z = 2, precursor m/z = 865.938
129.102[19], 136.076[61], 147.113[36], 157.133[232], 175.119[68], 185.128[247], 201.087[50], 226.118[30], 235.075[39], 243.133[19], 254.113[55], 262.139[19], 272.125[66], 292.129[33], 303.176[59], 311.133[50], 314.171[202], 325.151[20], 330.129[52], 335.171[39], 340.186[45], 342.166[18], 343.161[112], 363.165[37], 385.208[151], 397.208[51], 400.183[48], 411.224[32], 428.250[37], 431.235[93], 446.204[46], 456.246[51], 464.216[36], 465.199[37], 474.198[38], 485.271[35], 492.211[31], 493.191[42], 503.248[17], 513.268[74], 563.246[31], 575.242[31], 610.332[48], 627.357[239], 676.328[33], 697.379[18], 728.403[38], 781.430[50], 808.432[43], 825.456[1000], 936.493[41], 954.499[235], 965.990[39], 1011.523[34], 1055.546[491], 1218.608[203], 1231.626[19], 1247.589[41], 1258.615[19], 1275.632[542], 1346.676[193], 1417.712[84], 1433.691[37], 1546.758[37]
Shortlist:
1) AIEAAGYTEPTPVQQR: 99%
Mods: none; Calculated mass: 1729.8635 Da; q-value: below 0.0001; Neutral mass: 1729.861 Da; Stretches of unproven order: A1-I2, P12-V13
Fragment matches: {"175.12": "y1", "303.18": "y2", "431.24": "y3", "627.36": "y5", "728.40": "y6", "825.46": "y7", "954.50": "y8", "1055.55": "y9", "1218.61": "y10", "1275.63": "y11", "1346.68": "y12", "1417.71": "y13", "1546.76": "y14", "185.13": "b2", "314.17": "b3", "385.21": "b4", "456.25": "b5", "513.27": "b6", "676.33": "b7", "610.33": "y5-17", "808.43": "y7-17", "936.49": "y8-18", "1258.62": "y11-17", "157.13": "a2", "428.25": "a5", "485.27": "a6", "201.09": "internal-EA", "243.13": "internal-IE", "254.11": "internal-EAA-18", "272.13": "internal-EAA", "292.13": "internal-AGY", "363.17": "internal-AAGY", "136.08": "imm(Y)"}

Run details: For digestion, trypsin was used. For these measurements the instrument was Q Exactive.